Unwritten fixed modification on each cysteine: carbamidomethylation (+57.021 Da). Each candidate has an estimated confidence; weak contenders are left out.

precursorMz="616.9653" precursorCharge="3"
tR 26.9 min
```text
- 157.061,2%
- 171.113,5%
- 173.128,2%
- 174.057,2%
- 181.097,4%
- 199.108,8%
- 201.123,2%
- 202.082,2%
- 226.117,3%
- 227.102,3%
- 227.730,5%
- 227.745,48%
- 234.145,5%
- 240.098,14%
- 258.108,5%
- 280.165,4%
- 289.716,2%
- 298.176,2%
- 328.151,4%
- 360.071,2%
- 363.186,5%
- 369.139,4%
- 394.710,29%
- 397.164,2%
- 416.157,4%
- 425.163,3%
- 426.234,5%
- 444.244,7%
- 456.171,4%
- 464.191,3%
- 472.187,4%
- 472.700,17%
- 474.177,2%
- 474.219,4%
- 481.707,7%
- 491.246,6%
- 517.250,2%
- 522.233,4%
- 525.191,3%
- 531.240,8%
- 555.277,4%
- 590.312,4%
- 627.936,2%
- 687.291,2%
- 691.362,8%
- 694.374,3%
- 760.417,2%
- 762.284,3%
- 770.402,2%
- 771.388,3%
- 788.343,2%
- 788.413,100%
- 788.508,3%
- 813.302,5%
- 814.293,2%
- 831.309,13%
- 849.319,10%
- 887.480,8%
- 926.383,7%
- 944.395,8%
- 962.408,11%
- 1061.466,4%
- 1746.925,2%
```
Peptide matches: {"EQESSSGGSLVPTVQESK": "99%"}
PTMs: none; Molecular formula: C75H125N21O33; Monoisotopic mass: 1847.8749 Da; Mass error: -0.4 ppm; Explained intensity: 65%; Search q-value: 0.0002; Neutral mass: 1847.874 Da; Order not shown by the fragments: E1-Q2, E3-S4, S5-G8, S17-K18
Marked peaks: 171.11 (internal-PT-CO) | 173.13 (internal-SL-CO) | 181.10 (internal-PT-H2O) | 199.11 (internal-PT) | 201.12 (internal-SL) | 202.08 (internal-SGG) | 234.15 (y2) | 240.10 (b2-H2O) | 258.11 (b2) | 280.17 (internal-VPT-H2O) | 298.18 (internal-VPT) | 363.19 (y3) | 369.14 (b3-H2O) | 394.71 (y7(2+)) | 426.23 (internal-PTVQ) | 444.24 (y8(2+)) | 456.17 (b4-H2O) | 474.18 (b4) | 474.22 (y4-NH3) | 491.25 (y4) | 555.28 (internal-PTVQE) | 590.31 (y5) | 691.36 (y6) | 762.28 (b8) | 770.40 (y7-H2O) | 771.39 (y7-NH3) | 788.41 (y7) | 831.31 (b9-H2O) | 849.32 (b9) | 887.48 (y8) | 944.40 (b10-H2O) | 962.41 (b10) | 1061.47 (b11)

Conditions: The protease used was trypsin. The peptide ions were fragmented by HCD.